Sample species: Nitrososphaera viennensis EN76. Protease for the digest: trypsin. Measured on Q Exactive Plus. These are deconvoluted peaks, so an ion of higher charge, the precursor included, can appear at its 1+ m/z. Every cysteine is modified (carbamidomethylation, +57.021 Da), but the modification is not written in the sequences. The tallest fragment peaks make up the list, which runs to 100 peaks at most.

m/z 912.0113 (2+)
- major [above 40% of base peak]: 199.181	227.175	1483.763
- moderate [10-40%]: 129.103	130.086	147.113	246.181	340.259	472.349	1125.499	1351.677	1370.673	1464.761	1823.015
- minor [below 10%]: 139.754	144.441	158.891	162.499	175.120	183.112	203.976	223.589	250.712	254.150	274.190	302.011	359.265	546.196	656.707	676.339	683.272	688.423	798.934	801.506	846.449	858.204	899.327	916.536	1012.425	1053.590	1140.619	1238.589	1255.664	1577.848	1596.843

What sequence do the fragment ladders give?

The precursor m/z of 912.0113 at charge 2+ translates to a neutral mass of 1822.008 Da.

y ions: C-terminus first, starting mass water plus a proton (19.018):
y1 147.113: +128.095 = K
y2 246.181: +99.068 = V
y3 359.265: +113.084 = L/I
y4 472.349: +113.084 = L/I
y6 688.423: +216.074 = a gap that fits D + T, or E + S (order open)
y7 801.506: +113.083 = L/I
y8 916.536: +115.030 = D
y9 1053.590: +137.054 = H
y10 1140.619: +87.029 = S
y11 1255.664: +115.045 = D
y12 1370.673: +115.009 = D
y13 1483.763: +113.090 = L/I
y14 1596.843: +113.080 = L/I
The last y ion falls 226.17 short of MH+, which corresponds to a mass that would fit L/I + L/I

b ladder, starting at 1.007 for a proton, read from the N-terminus:
b2 227.175: +226.168 = a mass that would fit L/I + L/I
b3 340.259: +113.084 = L/I
b? 1351.677: +1011.418 = a gap, not read here
b? 1464.761: +113.084 = L/I
b? 1577.848: +113.087 = L/I
The gap from the last b ion to the whole peptide (MH+, less water) is 227.16, which corresponds to a gap that fits A + R, or K + V (order open)

So far the sequence reads [226.168 Da]LLDDSHDL[216.074 Da]LLVK, with masses in place of the unread parts. I and L are not distinguished.

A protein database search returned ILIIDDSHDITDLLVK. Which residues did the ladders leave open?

The gap of 226.168 is IL, calculated 226.168.
The gap of 216.074 is TD, calculated 216.075.
Total: 1822.009 Da calculated, 1822.008 Da from the precursor.

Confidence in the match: near certain
Ion assignments:
m/z 129.103: y1-H2O
m/z 130.086: y1-NH3
m/z 147.113: y1
m/z 199.181: a2
m/z 227.175: b2
m/z 246.181: y2
m/z 340.259: b3
m/z 359.265: y3
m/z 472.349: y4
m/z 676.339: b12^2
m/z 688.423: y6
m/z 798.934: y14^2
m/z 801.506: y7
m/z 916.536: y8
m/z 1053.590: y9
m/z 1140.619: y10
m/z 1255.664: y11
m/z 1351.677: b12
m/z 1370.673: y12
m/z 1464.761: b13
m/z 1483.763: y13
m/z 1577.848: b14
m/z 1596.843: y14
m/z 1823.015: p